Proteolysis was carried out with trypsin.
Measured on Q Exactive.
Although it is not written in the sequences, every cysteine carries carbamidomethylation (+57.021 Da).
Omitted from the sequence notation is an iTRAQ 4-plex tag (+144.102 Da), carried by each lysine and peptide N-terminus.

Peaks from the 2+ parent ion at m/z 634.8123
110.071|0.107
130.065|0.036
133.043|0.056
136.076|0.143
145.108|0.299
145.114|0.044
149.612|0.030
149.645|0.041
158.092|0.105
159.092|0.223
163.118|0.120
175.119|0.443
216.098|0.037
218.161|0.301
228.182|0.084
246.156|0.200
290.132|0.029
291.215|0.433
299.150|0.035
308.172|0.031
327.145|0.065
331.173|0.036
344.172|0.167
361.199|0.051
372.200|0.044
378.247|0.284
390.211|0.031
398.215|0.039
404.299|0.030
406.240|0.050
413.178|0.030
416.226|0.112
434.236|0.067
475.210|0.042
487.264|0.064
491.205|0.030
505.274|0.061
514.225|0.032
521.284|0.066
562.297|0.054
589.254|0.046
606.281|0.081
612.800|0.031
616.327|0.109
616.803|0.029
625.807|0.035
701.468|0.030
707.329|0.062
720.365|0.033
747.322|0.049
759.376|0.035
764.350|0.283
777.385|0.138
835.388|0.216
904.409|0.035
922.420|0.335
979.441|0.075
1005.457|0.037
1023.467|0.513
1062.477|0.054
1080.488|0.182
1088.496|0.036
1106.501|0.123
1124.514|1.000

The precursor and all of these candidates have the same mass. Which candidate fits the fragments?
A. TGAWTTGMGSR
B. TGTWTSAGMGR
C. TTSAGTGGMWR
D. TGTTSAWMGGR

C = TTSAGTGGMWR. Series b and y, matched ions: 3 for A, 3 for B, 14 for C and 6 for D.

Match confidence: 0.99
Assigned peaks: 145.11 is whole tag; 158.09 is y1-NH3; 159.09 is imm W; 175.12 is y1; 216.10 is internal SAG; 218.16 is a1; 246.16 is b1; 344.17 is y2-NH3; 361.20 is y2; 406.24 is a3; 416.23 is b3-H2O; 434.24 is b3; 475.21 is y3-NH3; 487.26 is b4-H2O; 505.27 is b4; 562.30 is b5; 589.25 is y5-NH3; 606.28 is y5; 625.81 is precursor-H2O++; 707.33 is y6; 720.37 is b7; 747.32 is y7-NH3; 759.38 is b8-H2O; 764.35 is y7; 777.39 is b8; 835.39 is y8; 904.41 is y9-H2O; 922.42 is y9; 1005.46 is y10-H2O; 1023.47 is y10